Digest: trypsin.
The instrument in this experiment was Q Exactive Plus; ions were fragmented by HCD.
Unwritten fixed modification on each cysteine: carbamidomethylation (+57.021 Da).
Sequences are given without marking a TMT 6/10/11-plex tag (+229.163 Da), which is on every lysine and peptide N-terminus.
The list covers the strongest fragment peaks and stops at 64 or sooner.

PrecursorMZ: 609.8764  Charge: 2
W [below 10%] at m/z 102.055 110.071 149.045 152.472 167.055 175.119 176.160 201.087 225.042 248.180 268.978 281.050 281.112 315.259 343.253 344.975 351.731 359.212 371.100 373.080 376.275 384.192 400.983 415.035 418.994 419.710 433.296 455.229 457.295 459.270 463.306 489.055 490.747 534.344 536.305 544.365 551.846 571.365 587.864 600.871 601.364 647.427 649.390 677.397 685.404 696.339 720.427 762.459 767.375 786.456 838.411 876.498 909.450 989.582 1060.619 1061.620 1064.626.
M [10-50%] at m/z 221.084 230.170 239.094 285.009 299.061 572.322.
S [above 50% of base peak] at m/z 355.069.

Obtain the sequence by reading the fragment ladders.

The 2+ precursor ion, m/z 609.8764, has neutral mass 1217.738 Da.

y ladder, read from the C-terminal end, beginning with water plus a proton (19.018):
y1 376.275: +357.257 = K(+229.16)
y2 433.296: +57.021 = G
y3 534.344: +101.048 = T
y4 647.427: +113.083 = L/I
y5 762.459: +115.032 = D
y6 876.498: +114.039 = N
Mass difference, last y ion to MH+: 342.25 = L/I with the terminal +229.16

b ions read from the N-terminal end; the starting point is a proton (1.007):
b1 343.253: +342.246 = L/I with the terminal +229.16
b2 457.295: +114.042 = N
b3 572.322: +115.027 = D
b4 685.404: +113.082 = L/I
b5 786.456: +101.052 = T
From the final b ion to the whole peptide (MH+ minus water): 414.28 = maybe G + K(+229.16); order not shown

LNDLTGK matches; calculated mass 1217.739 Da. The mass differences alone cannot distinguish L from I.

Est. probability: 99%
Interpreted peaks:
230.170  tag ion
315.259  a1
343.253  b1
376.275  y1
433.296  y2
457.295  b2
534.344  y3
572.322  b3
600.871  prec-H2O 2+
601.364  prec-NH3 2+
647.427  y4
685.404  b4
762.459  y5
786.456  b5
876.498  y6